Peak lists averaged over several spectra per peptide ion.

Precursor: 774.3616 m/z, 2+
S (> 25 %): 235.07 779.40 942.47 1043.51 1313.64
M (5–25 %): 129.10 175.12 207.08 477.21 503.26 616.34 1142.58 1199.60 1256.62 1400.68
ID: M(+15.99)SGGGVTYYLEQAR
Certainty: high, 99%
Molecular formula: C66H102N18O23S
Intensity explained: 93%
Cleavages seen: 11 of 13
Source protein: Dimethyl sulfoxide reductase DmsA (dmsA, P18775)
Ions assigned: 175.12 (y1), 207.08 (a2), 235.07 (b2), 503.26 (y4), 616.34 (y5), 779.40 (y6), 942.47 (y7), 1043.51 (y8), 1142.58 (y9), 1199.60 (y10), 1256.62 (y11), 1313.64 (y12), 1400.68 (y13)

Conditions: Material from Escherichia coli was analysed. MS2 fragmentation method: HCD.